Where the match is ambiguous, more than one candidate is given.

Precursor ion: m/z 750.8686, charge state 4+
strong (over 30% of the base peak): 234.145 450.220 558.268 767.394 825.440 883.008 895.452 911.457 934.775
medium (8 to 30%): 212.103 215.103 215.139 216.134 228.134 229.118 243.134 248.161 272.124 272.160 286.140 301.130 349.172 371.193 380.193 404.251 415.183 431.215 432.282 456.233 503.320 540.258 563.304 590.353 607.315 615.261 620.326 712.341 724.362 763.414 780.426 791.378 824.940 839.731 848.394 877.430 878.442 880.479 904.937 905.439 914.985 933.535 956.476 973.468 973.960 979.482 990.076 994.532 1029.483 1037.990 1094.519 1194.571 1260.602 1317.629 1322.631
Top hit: VVGDLEEAIEHINTYGSGHTDSIITN[+0.9840]SK
How sure: confident, 99%
Elemental formula: C128H202N34O49
Precursor error: +3.1 ppm
Share of listed intensity explained: 39%
Bonds covered: 17 of 27
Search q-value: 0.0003
Measured neutral mass: 2999.445 Da
Residues whose order the peaks leave open: G3-D4, E7-I9, T14-Y15, S17-T20, S22-I23, S27-K28
Matched peaks: 216.134 is y2-H2O, 234.145 is y2, 272.124 is int. VGD, 286.140 is int. GDL, 349.172 is y3, 371.193 is b4, 380.193 is int. IEH, 415.183 is int. GDLE, 431.215 is y8-NH3++, 450.220 is y4, 563.304 is y5, 763.414 is y7, 791.378 is y15++, 839.731 is y23+++, 848.394 is y16++, 877.430 is y24+++, 878.442 is y8, 904.937 is y17++, 905.439 is b17-H2O++, 934.775 is y26+++, 973.468 is y18++, 1029.483 is y19-NH3++, 1037.990 is y19++, 1194.571 is y22++, 1260.602 is y12, 1317.629 is y13

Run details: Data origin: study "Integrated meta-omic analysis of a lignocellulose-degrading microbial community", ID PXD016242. Experimental condition: organism: SEM1b microbial consortium (Ruminiclostridium thermocellum, Coprothermobacter proteolyticus, Methanothermobacter thermautotrophicus and others); material: cells from culture; medium: spruce cellulose medium; time: 23 h. The proteins underwent trypsin digestion. Instrument: Q Exactive (fragmentation by HCD).